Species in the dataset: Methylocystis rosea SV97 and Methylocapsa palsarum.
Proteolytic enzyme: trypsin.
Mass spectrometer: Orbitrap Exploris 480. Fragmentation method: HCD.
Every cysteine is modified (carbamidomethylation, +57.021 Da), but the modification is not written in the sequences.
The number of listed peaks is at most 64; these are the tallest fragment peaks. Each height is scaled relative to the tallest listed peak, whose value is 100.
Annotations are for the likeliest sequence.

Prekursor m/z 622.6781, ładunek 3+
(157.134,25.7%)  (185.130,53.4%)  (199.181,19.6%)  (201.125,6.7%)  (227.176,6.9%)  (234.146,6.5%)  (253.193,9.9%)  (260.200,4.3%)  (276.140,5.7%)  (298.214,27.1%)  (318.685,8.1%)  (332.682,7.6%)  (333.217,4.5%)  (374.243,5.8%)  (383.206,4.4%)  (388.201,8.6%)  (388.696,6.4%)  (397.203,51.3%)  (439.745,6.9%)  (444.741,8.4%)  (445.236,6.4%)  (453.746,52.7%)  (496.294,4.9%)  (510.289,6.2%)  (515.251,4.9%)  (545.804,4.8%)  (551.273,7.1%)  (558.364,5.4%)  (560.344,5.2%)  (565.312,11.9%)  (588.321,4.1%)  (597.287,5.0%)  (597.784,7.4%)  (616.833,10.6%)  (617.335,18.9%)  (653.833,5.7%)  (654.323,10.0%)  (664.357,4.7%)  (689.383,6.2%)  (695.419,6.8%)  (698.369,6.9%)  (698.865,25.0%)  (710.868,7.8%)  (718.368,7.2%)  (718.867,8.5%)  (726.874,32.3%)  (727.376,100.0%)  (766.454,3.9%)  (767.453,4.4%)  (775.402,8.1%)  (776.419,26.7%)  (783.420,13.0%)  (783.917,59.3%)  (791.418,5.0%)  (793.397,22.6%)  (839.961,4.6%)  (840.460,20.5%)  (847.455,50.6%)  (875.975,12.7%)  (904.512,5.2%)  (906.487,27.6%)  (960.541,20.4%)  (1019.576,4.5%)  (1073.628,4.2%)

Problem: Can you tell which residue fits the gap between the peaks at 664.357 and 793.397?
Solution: Gap of 129.040 observed, consistent with residue mass 129.043 for glutamate (E).

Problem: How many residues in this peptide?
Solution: The peptide is 16 residues long.

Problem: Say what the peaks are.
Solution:
  234.146 y(2)
  333.217 y(3)
  560.344 y(5)
  689.383 y(6)
  776.419 y(7)
  847.455 y(8)
  960.541 y(9)
  1073.628 y(10)
  551.273 b(4)
  276.140 b(4)^2+
  664.357 b(5)
  332.682 b(5)^2+
  793.397 b(6)
  397.203 b(6)^2+
  906.487 b(7)
  453.746 b(7)^2+
  1019.576 b(8)
  510.289 b(8)^2+
  545.804 b(9)^2+
  710.868 b(12)^2+
  388.201 b(6)-H2O^2+
  444.741 b(7)-H2O^2+
  445.236 b(7)-NH3^2+
  298.214 internal LIA

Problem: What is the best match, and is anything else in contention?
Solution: QRHEIELIASENIVSK (99%)

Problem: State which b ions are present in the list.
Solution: b4, b5, b6, b7, b8, b9 and b12.

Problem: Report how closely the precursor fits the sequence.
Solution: The error is +6.3 ppm, given a calculated m/z of 622.6742.

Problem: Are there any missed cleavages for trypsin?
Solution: Total missed: 1 (after R2).